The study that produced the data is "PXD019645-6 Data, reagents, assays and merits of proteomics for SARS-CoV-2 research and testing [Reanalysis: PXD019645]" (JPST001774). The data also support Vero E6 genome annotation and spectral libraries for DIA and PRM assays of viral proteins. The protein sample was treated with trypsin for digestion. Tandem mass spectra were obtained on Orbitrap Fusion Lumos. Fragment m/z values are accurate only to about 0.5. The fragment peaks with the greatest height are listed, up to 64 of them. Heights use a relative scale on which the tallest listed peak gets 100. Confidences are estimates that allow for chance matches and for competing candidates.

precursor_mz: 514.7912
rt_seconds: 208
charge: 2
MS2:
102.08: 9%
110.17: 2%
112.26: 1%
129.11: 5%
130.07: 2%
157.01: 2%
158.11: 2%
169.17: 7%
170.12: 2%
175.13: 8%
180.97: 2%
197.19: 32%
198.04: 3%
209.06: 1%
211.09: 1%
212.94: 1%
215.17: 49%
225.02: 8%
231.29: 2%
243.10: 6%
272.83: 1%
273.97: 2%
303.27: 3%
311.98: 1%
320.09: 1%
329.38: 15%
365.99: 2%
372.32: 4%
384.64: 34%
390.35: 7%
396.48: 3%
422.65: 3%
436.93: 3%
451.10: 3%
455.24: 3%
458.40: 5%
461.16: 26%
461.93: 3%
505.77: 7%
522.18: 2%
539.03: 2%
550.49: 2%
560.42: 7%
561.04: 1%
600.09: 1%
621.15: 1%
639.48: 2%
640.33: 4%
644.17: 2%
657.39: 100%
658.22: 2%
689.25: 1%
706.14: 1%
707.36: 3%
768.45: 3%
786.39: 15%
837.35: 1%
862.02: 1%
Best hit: EIEPVASKR [99%]
Formula: C44H77N13O15 | Calculated monoisotopic mass: 1027.5662 Da | Precursor mass error: +1.6 ppm | Intensity explained: 73% | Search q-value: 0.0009 | Stretches of unproven order: E1-I2
Peaks accounted for: a1 = 102.08, y1-17 = 158.11, y1 = 175.13, a2 = 215.17, b2-18 = 225.02, y4^2 = 231.29, b2 = 243.10, y2 = 303.27, y6^2 = 329.38, y7-18^2 = 384.64, y3 = 390.35, b4-18 = 451.10, y4 = 461.16, prec-18^2 = 505.77, y5 = 560.42, y6-17 = 640.33, y6 = 657.39, y6 isotope = 658.22, y7-18 = 768.45, y7 = 786.39